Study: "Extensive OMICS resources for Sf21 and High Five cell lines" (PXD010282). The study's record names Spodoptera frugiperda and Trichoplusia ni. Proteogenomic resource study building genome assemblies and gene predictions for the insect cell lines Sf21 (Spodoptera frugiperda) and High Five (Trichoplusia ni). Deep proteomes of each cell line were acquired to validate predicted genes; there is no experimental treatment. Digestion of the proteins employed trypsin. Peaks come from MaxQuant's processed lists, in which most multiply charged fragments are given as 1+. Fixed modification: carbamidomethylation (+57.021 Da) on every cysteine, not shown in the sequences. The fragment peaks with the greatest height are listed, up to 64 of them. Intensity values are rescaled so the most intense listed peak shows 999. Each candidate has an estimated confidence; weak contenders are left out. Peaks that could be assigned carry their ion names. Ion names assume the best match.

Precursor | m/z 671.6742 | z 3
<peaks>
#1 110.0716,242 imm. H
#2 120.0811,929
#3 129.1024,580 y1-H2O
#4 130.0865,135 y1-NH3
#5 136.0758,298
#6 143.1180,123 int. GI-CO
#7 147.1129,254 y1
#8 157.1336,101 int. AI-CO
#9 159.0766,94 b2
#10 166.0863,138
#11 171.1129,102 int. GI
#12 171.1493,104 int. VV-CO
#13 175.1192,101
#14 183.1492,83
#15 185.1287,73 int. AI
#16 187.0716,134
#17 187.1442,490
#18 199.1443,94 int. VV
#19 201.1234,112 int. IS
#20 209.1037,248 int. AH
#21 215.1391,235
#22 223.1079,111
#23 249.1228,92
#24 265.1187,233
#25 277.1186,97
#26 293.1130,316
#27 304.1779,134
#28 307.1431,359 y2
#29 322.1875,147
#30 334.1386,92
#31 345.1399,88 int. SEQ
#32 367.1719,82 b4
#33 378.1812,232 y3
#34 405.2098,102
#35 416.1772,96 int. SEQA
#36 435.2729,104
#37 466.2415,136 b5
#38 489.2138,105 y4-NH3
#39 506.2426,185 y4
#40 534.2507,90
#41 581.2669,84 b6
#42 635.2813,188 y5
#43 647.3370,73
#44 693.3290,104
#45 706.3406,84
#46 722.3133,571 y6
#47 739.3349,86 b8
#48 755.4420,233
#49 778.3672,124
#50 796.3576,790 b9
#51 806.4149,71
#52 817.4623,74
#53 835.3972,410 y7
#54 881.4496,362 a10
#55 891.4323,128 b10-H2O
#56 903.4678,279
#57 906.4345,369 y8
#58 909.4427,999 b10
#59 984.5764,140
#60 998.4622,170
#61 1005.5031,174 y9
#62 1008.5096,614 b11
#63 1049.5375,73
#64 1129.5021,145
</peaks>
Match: GTAHVDSAGIVVAISEQACK (0.99)
Mods: only the fixed ones | Calculated mass: 2011.9997 Da | Intensity explained: 60% | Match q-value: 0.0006 | Observed mass: 2012.001 Da | Order not fixed by the main ion series: G1-T2, A3-H4, S7-A8